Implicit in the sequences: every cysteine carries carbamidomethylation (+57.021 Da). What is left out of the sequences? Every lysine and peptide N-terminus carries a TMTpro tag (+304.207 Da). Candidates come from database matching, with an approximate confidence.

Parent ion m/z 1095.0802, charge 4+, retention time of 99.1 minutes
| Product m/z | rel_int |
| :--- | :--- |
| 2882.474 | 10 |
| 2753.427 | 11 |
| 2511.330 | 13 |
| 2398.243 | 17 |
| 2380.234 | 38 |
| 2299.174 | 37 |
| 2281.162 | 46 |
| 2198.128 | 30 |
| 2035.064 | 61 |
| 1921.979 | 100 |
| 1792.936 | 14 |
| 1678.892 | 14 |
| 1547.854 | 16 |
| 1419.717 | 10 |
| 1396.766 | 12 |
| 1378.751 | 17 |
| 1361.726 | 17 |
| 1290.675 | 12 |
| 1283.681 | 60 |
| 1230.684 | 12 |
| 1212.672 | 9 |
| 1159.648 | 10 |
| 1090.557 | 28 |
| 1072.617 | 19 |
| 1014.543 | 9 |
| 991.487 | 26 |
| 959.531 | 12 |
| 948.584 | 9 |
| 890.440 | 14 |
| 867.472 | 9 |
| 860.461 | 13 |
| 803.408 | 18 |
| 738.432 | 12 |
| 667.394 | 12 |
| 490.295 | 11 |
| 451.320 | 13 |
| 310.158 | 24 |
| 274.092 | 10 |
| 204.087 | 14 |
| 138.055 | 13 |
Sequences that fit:
1) LGTIRPSSSVMNMNEIYTVLGQGEVLPTAFEASEK (prob. 0.99)
Intensity explained: 66%; Backbone bonds with an ion: 18 of 34; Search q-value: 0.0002; Source protein: Tubulointerstitial nephritis antigen-like (Tinagl1, Q9EQT5); Residues: 177-211; Taxon: Rattus norvegicus; Measured neutral mass: 4376.292 Da; Stretches of unproven order: L1-N12, G21-G23, P27-A29, S33-E34
Assigned peaks: {"451.320": "y1", "667.394": "y3", "738.432": "y4", "867.472": "y5", "1014.543": "y6", "1283.681": "y9", "1378.751": "y10-H2O", "1396.766": "y10", "1547.854": "b12", "1678.892": "b13", "1792.936": "b14", "1921.979": "b15", "2035.064": "b16", "2198.128": "b17", "2281.162": "b18-H2O", "2299.174": "b18", "2380.234": "b19-H2O", "2398.243": "b19", "2511.330": "b20", "2753.427": "b23", "2882.474": "b24"}

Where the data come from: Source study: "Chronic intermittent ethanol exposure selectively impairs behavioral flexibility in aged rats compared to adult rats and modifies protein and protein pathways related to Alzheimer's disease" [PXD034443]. The biological material was derived from Rattus norvegicus. Conditions of this sample: material: hippocampus; time: aged (70 weeks old at start); tmt mix: ethanol gavage and water gavage rats; fraction: 9. The protein sample was treated with trypsin for digestion. The data come from Q Exactive HF.